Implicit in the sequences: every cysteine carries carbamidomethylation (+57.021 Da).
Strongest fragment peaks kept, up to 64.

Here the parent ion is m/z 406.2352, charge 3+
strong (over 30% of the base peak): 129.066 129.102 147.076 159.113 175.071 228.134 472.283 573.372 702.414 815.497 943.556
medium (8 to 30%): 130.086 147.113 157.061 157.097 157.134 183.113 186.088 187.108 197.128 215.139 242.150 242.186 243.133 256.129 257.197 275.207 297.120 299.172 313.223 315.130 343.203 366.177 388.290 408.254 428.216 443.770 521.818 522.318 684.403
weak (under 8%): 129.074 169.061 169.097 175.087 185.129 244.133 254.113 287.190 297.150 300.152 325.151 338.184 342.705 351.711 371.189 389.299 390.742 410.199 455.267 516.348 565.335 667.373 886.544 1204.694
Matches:
* SSVGALEGQLKK (confident, 99%)
Modified residues: none
Formula: C52H93N15O18
Precursor mass error: +1.2 ppm
Bond coverage: 11 of 11
Protein: Cathepsin K (CTSK, P43235)
Ions assigned: internal GA 129.07 | y1-H2O 129.10 | y1-NH3 130.09 | a2 147.08 | y1 147.11 | b2-H2O 157.06 | internal VG 157.10 | internal AL-CO 157.13 | internal SV-CO 159.11 | internal SV-H2O 169.10 | b2 175.07 | internal AL 185.13 | internal GQ 186.09 | internal SV 187.11 | internal LE-CO 215.14 | internal VGA 228.13 | internal QL 242.15 | internal LK 242.19 | internal LE 243.13 | b3-H2O 256.13 | y2-H2O 257.20 | y2 275.21 | y5^2 287.19 | internal EGQ-H2O 297.12 | internal GQL 299.17 | internal EGQ 315.13 | y6-H2O^2 342.71 | y6^2 351.71 | y3 388.29 | y7^2 408.25 | internal LEGQ 428.22 | y8^2 443.77 | y9^2 472.28 | y4 516.35 | y10^2 521.82 | y11^2 565.34 | y5 573.37 | y6-H2O 684.40 | y6 702.41 | y7 815.50 | y8 886.54 | y9 943.56

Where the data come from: Origin (species): Homo sapiens. Precursor fragmentation: HCD.